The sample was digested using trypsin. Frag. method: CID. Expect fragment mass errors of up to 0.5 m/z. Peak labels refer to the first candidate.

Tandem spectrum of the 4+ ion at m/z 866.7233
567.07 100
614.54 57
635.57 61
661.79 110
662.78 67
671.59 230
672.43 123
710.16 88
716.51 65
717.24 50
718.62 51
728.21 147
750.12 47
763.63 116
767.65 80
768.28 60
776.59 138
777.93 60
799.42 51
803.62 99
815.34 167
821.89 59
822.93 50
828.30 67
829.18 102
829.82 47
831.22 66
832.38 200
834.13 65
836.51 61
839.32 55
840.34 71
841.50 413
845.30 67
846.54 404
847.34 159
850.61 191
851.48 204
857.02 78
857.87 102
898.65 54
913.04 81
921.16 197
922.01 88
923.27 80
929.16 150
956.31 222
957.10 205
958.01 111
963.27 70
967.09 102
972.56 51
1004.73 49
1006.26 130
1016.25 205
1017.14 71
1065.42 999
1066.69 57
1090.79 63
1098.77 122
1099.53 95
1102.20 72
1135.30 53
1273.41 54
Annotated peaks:
* 567.07 = y11 2+
* 857.02 = y17 2+
* 921.16 = y18 2+ +Q
* 1006.26 = y20 2+ +VA
* 929.16 = y28 3+
* 967.09 = y29 3+ +N
* 1016.25 = y30 3+ +F
* 1098.77 = y32 3+ +TF
* 851.48 = b7-NH3
Rank 1: [+57.0215]-LTFFNSTLNTSGLVAQGEALPIPGAHRPGLVTK (toss-up)
Measured neutral mass: 3462.864 Da